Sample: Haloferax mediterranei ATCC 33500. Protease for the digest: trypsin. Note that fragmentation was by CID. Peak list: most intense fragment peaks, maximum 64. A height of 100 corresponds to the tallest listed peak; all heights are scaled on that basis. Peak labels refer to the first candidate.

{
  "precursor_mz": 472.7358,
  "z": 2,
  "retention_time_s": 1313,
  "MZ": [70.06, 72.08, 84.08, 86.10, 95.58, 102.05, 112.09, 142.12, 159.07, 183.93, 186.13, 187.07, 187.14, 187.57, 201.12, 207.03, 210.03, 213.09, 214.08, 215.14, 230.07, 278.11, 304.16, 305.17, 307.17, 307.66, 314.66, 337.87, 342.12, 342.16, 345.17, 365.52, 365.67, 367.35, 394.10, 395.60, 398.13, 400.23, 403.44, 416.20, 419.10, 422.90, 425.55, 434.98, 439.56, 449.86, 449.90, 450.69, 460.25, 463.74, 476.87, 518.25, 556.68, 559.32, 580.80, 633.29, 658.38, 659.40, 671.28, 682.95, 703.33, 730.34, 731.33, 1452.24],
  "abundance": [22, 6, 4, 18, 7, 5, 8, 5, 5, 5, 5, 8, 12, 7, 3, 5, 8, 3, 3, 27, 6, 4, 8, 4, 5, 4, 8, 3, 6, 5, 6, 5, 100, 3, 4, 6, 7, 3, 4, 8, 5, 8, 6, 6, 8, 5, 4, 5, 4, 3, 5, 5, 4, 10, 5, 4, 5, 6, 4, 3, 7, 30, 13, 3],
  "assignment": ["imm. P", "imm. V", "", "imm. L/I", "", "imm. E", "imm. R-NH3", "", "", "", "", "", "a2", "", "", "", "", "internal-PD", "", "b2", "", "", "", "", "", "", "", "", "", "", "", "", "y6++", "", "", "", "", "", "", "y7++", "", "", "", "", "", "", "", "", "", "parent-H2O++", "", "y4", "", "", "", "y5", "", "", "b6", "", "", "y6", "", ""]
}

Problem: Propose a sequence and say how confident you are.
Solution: LTPDEDVR (prob. 0.98)

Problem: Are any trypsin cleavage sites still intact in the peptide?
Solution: No, none.

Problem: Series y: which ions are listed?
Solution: y4, y5, y6 and y7.

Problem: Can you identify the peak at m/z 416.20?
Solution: The ion observed at m/z 416.20 is y7++. It represents the last 7 residues (TPDEDVR), charge 2+.

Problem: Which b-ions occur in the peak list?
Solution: b2 and b6.